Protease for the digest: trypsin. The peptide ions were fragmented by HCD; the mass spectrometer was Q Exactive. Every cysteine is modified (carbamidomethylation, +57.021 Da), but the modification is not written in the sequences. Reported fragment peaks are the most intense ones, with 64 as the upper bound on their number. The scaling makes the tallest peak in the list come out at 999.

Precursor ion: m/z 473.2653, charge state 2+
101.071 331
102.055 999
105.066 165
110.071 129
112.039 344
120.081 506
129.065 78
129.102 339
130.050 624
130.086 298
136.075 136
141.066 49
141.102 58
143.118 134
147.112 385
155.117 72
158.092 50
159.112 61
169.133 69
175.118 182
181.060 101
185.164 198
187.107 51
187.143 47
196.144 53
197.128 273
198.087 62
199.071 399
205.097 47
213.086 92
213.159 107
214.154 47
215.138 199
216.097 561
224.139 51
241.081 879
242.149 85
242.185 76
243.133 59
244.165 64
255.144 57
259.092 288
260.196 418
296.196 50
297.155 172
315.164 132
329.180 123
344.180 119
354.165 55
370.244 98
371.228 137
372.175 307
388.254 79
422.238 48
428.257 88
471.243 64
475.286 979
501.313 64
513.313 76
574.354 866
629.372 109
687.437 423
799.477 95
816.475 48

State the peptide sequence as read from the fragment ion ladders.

The precursor at m/z 473.2653, charge 2+, has a neutral mass of 944.516 Da.

The y ions, taken from the C-terminus, build up from water plus a proton (19.018):
y1 147.112: +128.094 = K
y2 260.196: +113.084 = L/I
y3 388.254: +128.058 = Q
y4 475.286: +87.032 = S
y5 574.354: +99.068 = V
y6 687.437: +113.083 = L/I
y7 816.475: +129.038 = E
MH+ exceeds the last y ion by 129.05, corresponding to tentatively E

Series: b; read from: N-terminus; start: a proton (1.007):
b1 130.050: +129.043 = tentatively E
b2 259.092: +129.042 = E
b3 372.175: +113.083 = L/I
b4 471.243: +99.068 = V

Putting the steps together: (129.043 Da)ELVSQLK. This is not a full sequence. Each L may be isoleucine.

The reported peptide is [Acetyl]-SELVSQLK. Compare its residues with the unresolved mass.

Gap 129.043 -> [Acetyl]-S (129.043)
The peptide's calculated mass is 944.518 Da.

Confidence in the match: firm
Fragment annotation:
* 147.112 = y1
* 260.196 = y2
* 388.254 = y3
* 475.286 = y4
* 574.354 = y5
* 687.437 = y6
* 816.475 = y7
* 130.050 = b1
* 259.092 = b2
* 372.175 = b3
* 471.243 = b4
* 129.102 = y1-18
* 130.086 = y1-17
* 242.185 = y2-18
* 370.244 = y3-18
* 371.228 = y3-17
* 241.081 = b2-18
* 354.165 = b3-18
* 102.055 = a1
* 344.180 = a3
* 159.112 = int(VS-28)
* 185.164 = int(LV-28)
* 187.107 = int(VS)
* 198.087 = int(SQ-18)
* 213.159 = int(LV)
* 214.154 = int(QL-28)
* 215.138 = int(EL-28)
* 216.097 = int(SQ)
* 242.149 = int(QL)
* 243.133 = int(EL)
* 297.155 = int(VSQ-18)
* 315.164 = int(VSQ)
* 329.180 = int(SQL)
* 101.071 = immonium Q